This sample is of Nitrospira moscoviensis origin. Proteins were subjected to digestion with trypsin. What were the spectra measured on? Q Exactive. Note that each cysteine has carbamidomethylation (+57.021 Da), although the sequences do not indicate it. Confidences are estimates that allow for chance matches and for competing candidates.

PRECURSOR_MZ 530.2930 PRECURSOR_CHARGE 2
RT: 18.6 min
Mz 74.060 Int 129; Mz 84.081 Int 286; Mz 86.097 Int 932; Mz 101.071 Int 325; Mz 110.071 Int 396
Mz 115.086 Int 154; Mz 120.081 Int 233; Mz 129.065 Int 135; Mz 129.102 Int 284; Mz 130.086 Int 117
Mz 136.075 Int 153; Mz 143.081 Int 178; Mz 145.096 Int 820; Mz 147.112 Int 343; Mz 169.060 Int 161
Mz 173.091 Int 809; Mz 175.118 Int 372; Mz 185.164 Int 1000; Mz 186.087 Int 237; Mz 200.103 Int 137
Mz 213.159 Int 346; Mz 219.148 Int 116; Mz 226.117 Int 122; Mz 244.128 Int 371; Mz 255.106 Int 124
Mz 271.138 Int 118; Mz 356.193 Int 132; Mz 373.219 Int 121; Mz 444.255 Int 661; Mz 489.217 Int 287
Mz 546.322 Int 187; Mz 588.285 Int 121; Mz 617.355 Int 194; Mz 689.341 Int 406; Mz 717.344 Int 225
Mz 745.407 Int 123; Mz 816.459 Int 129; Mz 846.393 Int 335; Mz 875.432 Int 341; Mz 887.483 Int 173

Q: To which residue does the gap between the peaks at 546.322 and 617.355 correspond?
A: A residue mass of 71.037, that of alanine (A), matches the observed gap of 71.033.

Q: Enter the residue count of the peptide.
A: Its length is 11 residues.

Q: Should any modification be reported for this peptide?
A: The answer is no.

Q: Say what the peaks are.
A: a1 = 74.06; imm K-NH3 = 84.08; imm L/I = 86.10; imm Q = 101.07; internal AA-CO = 115.09; y1-H2O = 129.10; y1-NH3 = 130.09; internal AA = 143.08; a2 = 145.10; y1 = 147.11; b2 = 173.09; internal AQ = 200.10; b3-H2O = 226.12; b3 = 244.13; internal AAQ = 271.14; y7^2+ = 373.22; y9^2+ = 444.26; y5 = 546.32; y6 = 617.36; y7 = 745.41; y8 = 816.46; y9 = 887.48

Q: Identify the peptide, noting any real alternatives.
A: TAAAQAAQSLK
Probability: 0.99
Probable co-eluting peptide: GQSVTVGPCR [z=2] - y1 = 175.12; b2 = 186.09; y4 = 489.22; y5 = 588.29; y6 = 689.34; y8 = 875.43